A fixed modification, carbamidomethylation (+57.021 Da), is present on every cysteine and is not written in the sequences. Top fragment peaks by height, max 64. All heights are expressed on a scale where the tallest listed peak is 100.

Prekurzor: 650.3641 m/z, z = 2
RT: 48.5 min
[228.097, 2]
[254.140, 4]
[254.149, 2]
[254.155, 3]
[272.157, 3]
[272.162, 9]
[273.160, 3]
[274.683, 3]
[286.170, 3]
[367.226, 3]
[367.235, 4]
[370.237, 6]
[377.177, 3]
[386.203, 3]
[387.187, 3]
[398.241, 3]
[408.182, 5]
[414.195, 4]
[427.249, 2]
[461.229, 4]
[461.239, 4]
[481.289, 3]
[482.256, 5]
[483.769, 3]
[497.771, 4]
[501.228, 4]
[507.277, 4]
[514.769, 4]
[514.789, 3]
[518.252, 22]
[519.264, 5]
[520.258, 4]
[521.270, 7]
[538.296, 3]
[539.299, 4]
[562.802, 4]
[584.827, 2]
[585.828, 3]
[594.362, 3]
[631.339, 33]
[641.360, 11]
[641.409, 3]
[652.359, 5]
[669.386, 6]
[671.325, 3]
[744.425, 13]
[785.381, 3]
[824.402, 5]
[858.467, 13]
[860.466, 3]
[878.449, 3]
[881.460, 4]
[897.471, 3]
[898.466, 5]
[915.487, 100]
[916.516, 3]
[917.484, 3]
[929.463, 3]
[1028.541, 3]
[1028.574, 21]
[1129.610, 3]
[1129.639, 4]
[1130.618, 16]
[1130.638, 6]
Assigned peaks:
461.239,y4
518.252,y5
631.339,y6
744.425,y7
858.467,y8
915.487,y9
1028.574,y10
514.789,y10 2+
1129.610,y11
272.162,b3
669.386,b7
501.228,y5-NH3
897.471,y9-H2O
898.466,y9-NH3
254.149,b3-H2O
367.235,b4-H2O
538.296,b6-H2O
652.359,b7-NH3
641.360,precursor-H2O 2+
386.203,int TIGN
398.241,int IGNI
414.195,int LGNE
Ranked matches:
1. GITIGNILGNEAK - secure
Modifications: none
Formula: C56H98N16O19
Monoisotopic mass: 1298.7194 Da
Precursor error: -4.4 ppm
Cleavages seen: 8 of 12
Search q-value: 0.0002
Taxon: Candidatus Lokiarchaeum
Neutral mass: 1298.714 Da

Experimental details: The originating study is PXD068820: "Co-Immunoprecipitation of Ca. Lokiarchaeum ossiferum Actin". The material is from Candidatus Lokiarchaeum ossiferum. Recorded for this sample: material: formaldehyde-crosslinked cell lysate; treatment: IgG beads (control); extract: immunoprecipitation, on-bead digest. Protein cleavage by trypsin. Acquisition instrument: timsTOF HT.